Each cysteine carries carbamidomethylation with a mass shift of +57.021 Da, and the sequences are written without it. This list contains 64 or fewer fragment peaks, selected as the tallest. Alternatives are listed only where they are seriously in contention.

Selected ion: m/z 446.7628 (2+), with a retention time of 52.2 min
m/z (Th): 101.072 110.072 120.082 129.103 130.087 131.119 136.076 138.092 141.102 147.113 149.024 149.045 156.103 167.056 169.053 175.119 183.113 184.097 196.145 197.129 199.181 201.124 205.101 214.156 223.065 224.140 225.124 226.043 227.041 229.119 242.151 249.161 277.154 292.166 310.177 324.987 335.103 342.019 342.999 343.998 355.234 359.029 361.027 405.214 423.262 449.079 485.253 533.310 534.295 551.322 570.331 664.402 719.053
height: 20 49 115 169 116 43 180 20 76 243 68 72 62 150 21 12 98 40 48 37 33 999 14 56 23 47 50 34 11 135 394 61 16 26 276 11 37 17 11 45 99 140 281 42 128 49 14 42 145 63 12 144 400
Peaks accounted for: a2 at 201.124, int(IQ) at 242.151, y2 at 310.177, y1 at 147.113, Y immonium at 136.076, y1-H2O at 129.103, y4-NH3 at 534.295, y5 at 664.402, b2 at 229.119, y3 at 423.262, y1-NH3 at 130.087, int(LIQ) at 355.234, y4 at 551.322, int(LY-CO) at 249.161, int(IQ-CO) at 214.156, int(QLY) at 405.214, y4-H2O at 533.310, y2-H2O at 292.166, Q immonium at 101.072, int(LY) at 277.154
Match: DLIQLYK 0.99
Mods: none
Formula: C42H69N9O12
Intensity explained: 61%
Cleavages seen: 5 of 6
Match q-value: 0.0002
Measured neutral mass: 891.511 Da
Order not fixed by the main ion series: D1-L2

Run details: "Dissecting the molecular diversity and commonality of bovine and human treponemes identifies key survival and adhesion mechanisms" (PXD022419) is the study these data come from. Sample details: material: cell pellet. Digestion enzyme: trypsin. Which instrument? Q Exactive.